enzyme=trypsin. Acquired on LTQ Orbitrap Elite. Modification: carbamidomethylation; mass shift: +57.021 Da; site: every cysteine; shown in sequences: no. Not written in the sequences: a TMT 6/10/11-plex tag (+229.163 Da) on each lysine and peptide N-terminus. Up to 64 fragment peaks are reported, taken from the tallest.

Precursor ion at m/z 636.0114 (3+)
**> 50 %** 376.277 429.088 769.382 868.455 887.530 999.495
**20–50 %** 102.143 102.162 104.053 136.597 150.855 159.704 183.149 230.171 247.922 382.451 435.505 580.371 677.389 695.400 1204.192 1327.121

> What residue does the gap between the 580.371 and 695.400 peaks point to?
Measured gap 115.029 versus residue mass 115.027: a match to aspartate (D).

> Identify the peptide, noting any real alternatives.
- GFYDGVMLVDGFK	0.99

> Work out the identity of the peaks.
- immonium M, 104.053
- whole tag, 230.171
- y(1), 376.277
- y(3), 580.371
- y(4)-18, 677.389
- y(4), 695.400
- b(5), 769.382
- b(6), 868.455
- b(7), 999.495

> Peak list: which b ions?
b5, b6 and b7.